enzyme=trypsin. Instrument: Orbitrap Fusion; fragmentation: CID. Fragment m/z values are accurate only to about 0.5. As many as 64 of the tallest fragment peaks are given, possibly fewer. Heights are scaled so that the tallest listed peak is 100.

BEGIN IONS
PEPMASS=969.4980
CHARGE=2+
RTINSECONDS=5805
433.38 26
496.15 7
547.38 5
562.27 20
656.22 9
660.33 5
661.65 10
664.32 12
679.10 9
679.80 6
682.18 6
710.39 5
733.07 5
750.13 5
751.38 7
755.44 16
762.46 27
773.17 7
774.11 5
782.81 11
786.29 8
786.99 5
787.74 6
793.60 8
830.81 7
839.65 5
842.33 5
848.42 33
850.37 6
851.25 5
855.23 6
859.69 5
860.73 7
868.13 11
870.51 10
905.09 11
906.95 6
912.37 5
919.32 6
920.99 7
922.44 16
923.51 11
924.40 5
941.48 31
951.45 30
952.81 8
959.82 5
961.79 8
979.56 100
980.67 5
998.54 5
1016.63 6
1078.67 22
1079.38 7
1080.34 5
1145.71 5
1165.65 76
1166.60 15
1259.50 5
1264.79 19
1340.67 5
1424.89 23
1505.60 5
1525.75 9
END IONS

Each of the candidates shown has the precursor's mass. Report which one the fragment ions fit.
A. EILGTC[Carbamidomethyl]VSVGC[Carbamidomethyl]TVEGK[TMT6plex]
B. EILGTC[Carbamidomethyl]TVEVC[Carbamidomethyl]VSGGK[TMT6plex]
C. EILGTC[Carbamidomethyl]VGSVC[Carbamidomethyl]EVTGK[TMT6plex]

Answer: A
Match counts for b and y ions: 18 for A, 7 for B and 13 for C.

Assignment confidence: high, 99%
Fragment matches: 433.38 (y2) | 562.27 (y3) | 656.22 (b6-H2O) | 755.44 (b7-H2O) | 762.46 (y5) | 848.42 (y14 2+) | 905.09 (y15 2+) | 922.44 (y6) | 923.51 (y6 M+1) | 941.48 (b9-H2O) | 979.56 (y7) | 980.67 (y7 M+1) | 998.54 (b10-H2O) | 1016.63 (b10) | 1078.67 (y8) | 1165.65 (y9) | 1166.60 (y9 M+1) | 1264.79 (y10) | 1424.89 (y11) | 1505.60 (b14) | 1525.75 (y12)